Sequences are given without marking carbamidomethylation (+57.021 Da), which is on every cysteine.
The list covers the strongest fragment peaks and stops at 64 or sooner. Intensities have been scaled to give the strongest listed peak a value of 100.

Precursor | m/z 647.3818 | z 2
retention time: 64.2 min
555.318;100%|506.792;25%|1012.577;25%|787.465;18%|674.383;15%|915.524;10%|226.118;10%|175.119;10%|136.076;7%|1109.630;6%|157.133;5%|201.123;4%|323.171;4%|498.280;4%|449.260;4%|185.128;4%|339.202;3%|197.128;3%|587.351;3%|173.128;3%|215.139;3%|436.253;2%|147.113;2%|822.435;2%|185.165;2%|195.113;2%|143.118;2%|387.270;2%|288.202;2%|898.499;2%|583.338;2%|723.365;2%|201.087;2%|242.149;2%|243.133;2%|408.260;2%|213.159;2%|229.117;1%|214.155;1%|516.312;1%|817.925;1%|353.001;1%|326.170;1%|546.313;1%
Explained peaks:
a2: 157.133
internal-IS-CO: 173.128
y1: 175.119
b2: 185.128
internal-VL-CO: 185.165
internal-PP: 195.113
internal-AE: 201.087
internal-IS: 201.123
internal-VL: 213.159
internal-QI-CO: 214.155
internal-PQ: 226.118
internal-EV: 229.117
internal-QI: 242.149
y2: 288.202
internal-PPQ: 323.171
internal-PQI: 339.202
y3: 387.270
internal-PPQI: 436.253
y8-H2O²⁺: 449.260
y9-NH3²⁺: 498.280
y9²⁺: 506.792
y4: 516.312
y10-H2O²⁺: 546.313
y10²⁺: 555.318
y5: 587.351
y6: 674.383
y7: 787.465
y8-NH3: 898.499
y8: 915.524
y9: 1012.577
y10: 1109.630
Rank 1: LAPPQISAEVLR
Reliability: secure, 99%
Mass error: +2.9 ppm
Intensity explained: 90%
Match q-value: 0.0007
Neutral mass: 1292.749 Da
Order not shown by the fragments: L1-A2

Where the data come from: Peptides were generated by digestion with trypsin. Acquisition instrument: Q Exactive.